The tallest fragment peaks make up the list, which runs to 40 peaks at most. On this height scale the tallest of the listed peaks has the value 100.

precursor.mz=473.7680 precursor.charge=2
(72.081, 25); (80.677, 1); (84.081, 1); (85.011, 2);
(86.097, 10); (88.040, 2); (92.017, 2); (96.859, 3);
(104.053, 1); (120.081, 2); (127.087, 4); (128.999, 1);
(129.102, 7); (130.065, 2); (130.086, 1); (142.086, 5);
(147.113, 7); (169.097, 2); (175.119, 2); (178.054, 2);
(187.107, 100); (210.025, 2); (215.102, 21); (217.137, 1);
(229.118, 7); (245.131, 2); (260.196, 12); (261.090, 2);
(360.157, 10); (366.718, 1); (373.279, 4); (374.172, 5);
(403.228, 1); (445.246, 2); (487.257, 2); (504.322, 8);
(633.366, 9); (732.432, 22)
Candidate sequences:
  DVVEMLLK - 99%
Modified residues: none; Theoretical neutral mass: 945.5205 Da; Intensity explained: 89%; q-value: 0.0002; Observed mass: 945.521 Da; Residues whose order the peaks leave open: D1-V2
Fragment assignments:
72.081  imm(V)
84.081  imm(K-NH3)
86.097  imm(L/I)
88.040  a1
104.053  imm(M)
129.102  y1-H2O
130.086  y1-NH3
147.113  y1
187.107  a2
215.102  b2
217.137  ML-CO internal
229.118  VE internal
245.131  ML internal
260.196  y2
261.090  EM internal
360.157  VEM internal
366.718  y6^2
373.279  y3
374.172  EML internal
487.257  EMLL internal
504.322  y4
633.366  y5
732.432  y6

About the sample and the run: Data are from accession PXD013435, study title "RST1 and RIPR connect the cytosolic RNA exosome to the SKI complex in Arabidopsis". Organism of origin: Arabidopsis thaliana. Peptides were generated by digestion with trypsin. The measurements were made on Q Exactive.